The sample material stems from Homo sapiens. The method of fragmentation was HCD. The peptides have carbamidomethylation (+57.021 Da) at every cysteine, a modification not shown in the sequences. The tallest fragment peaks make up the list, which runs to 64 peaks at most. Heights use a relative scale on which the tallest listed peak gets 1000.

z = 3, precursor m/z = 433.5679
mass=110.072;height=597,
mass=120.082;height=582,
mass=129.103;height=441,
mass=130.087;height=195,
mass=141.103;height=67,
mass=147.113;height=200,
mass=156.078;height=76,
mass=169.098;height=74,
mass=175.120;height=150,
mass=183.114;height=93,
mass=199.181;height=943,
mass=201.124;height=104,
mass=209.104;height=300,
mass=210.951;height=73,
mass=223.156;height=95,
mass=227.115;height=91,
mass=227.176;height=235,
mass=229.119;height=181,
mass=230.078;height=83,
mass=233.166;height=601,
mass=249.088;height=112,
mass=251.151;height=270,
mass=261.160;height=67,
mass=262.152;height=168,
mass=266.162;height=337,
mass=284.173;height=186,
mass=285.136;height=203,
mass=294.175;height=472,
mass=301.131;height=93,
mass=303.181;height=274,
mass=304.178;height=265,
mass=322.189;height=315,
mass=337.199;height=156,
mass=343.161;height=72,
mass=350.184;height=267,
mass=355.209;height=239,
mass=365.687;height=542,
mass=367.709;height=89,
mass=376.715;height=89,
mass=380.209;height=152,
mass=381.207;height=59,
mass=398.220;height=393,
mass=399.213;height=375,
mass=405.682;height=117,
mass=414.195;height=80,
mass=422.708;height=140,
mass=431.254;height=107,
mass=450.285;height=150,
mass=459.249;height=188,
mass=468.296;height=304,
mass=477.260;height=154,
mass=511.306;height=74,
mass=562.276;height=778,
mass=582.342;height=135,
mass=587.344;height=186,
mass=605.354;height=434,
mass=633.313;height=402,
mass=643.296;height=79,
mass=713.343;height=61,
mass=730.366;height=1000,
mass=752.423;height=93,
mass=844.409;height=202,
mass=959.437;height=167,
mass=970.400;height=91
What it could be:
1. LLLDNPAYHSR [near certain, 99%]
Modified residues: none
Chemical formula: C58H91N17O17
Cleavages seen: 9 of 10
Annotated peaks: 175.120: y1; 262.152: y2; 399.213: y3; 562.276: y4; 633.313: y5; 730.366: y6; 365.687: y6 2+; 844.409: y7; 422.708: y7 2+; 959.437: y8; 227.176: b2; 713.343: y6-NH3; 414.195: y7-NH3 2+; 199.181: a2; 343.161: internal-LDN; 110.072: H immonium